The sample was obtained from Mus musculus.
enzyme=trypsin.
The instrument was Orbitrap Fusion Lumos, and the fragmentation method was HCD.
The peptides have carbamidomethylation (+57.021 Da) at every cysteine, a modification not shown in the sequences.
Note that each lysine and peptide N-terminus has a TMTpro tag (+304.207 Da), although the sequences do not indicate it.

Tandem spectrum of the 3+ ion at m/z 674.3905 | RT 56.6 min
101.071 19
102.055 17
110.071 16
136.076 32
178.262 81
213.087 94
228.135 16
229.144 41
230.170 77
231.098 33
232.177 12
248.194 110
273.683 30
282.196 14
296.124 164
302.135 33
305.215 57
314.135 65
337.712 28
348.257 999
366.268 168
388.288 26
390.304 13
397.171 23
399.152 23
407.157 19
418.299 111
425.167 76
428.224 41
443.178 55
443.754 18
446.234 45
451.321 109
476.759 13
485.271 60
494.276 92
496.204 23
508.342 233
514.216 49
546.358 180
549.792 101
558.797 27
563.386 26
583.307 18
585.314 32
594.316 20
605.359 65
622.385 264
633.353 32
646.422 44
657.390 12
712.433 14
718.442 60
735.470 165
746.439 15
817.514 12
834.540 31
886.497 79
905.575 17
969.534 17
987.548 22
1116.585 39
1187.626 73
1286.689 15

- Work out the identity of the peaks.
  Q immonium = 101.071, E immonium = 102.055, int. PDT-H2O = 296.124, int. TEA = 302.135, whole tag = 305.215, int. PDT = 314.135, a1 = 390.304, b1 = 418.299, int. PDTE = 443.178, y1 = 451.321, y2 = 508.342, int. PDTEA = 514.216, b2 = 546.358, y3-NH3 = 605.359, y3 = 622.385, a3 = 646.422, b3-NH3 = 657.390, y4-NH3 = 718.442, y4 = 735.470, y5-NH3 = 817.514, y5 = 834.540, b5 = 886.497, y6 = 905.575, b6-H2O = 969.534, b6 = 987.548, b7 = 1116.585, b8 = 1187.626, b9 = 1286.689

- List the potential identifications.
  1. LQQPDTEAVLNGK	99%

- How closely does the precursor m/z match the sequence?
  Referenced to the computed m/z of 674.3889, the error is +2.3 ppm.

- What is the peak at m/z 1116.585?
  m/z 1116.585 represents b7, namely the first 7 residues (LQQPDTE), charge 1+.